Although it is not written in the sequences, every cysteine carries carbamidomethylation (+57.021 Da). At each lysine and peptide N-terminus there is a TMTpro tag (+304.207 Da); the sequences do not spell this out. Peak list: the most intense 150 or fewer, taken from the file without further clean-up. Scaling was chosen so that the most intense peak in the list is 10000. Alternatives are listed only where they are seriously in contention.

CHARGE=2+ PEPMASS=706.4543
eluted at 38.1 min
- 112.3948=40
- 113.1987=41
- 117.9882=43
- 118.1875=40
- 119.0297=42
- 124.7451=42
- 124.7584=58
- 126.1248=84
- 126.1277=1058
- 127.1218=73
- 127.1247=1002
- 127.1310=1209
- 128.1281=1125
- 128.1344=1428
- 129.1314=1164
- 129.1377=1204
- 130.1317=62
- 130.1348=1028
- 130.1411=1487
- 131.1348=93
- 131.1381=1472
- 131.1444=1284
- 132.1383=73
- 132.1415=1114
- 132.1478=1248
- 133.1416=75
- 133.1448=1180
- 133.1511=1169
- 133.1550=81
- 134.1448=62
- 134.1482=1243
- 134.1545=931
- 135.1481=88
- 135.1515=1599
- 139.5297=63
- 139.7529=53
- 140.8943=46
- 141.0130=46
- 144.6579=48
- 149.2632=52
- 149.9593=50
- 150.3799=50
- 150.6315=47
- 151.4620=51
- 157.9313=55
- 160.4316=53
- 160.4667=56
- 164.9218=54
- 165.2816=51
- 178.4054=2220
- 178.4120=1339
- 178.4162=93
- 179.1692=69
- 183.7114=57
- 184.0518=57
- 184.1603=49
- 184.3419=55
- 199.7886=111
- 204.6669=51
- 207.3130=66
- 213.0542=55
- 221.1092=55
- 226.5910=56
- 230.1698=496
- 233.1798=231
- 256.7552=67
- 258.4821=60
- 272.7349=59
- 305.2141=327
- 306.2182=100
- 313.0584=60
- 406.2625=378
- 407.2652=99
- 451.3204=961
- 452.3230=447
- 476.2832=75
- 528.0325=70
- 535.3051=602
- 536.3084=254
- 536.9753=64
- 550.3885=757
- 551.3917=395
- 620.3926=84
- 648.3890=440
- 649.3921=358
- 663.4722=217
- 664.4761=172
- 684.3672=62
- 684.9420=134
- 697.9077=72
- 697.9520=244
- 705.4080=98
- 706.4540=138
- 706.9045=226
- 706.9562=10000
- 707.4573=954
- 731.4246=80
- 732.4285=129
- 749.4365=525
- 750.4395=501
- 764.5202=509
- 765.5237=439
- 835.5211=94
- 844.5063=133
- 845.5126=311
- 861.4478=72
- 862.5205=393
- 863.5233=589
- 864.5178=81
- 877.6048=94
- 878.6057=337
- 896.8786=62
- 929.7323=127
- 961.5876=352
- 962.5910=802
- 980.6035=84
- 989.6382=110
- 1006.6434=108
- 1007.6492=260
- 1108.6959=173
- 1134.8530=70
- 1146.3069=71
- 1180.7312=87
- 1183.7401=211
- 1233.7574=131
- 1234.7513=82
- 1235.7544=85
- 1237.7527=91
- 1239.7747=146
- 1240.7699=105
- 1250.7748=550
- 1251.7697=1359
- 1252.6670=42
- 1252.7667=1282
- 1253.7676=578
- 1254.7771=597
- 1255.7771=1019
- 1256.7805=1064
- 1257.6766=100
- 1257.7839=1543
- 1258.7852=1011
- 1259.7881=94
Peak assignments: reporter at 126.12, reporter at 126.13, reporter at 127.12, reporter at 127.12, reporter at 127.13, reporter at 128.13, reporter at 128.13, reporter at 129.13, reporter at 129.14, reporter at 130.13, reporter at 130.13, reporter at 130.14, reporter at 131.13, reporter at 131.14, reporter at 131.14, reporter at 132.14, reporter at 132.14, reporter at 132.15, reporter at 133.14, reporter at 133.14, reporter at 133.15, reporter at 133.16, reporter at 134.14, reporter at 134.15, reporter at 134.15, reporter at 135.15, reporter at 135.15, intact tag at 305.21, intact tag isotope at 306.22, b1 at 406.26, b1 isotope at 407.27, y1 at 451.32, y1 isotope at 452.32, b2 at 535.31, b2 isotope at 536.31, y2 at 550.39, y2 isotope at 551.39, a3 at 620.39, b3 at 648.39, b3 isotope at 649.39, y3 at 663.47, y3 isotope at 664.48, precursor++ at 706.45, b4-H2O at 731.42, b4 at 749.44, b4 isotope at 750.44, y4 at 764.52, y4 isotope at 765.52, b5-H2O at 844.51, b5 at 862.52, y5 at 877.60, b6 at 961.59, y6 at 1006.64
Proposed peptide: TEITIVK [secure]
Modifications: only the fixed ones; Share of listed intensity explained: 50%; Source protein: Septin-9 (SEPTIN9, Q9UHD8); Organism: Homo sapiens

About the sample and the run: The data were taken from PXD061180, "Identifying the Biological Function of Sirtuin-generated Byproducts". The sample was sourced from Homo sapiens. Recorded for this sample: strain: HCT116; material: cell lysate; extract: soluble fraction after 48-58 °C heat gradient; multiplexed treatments: water control, O-acetyl-ADP-ribose, ADP-ribose, nicotinamide, NAD, AMP (1 mM each). Digested with trypsin. Data were collected with HCD fragmentation on Orbitrap Fusion Lumos.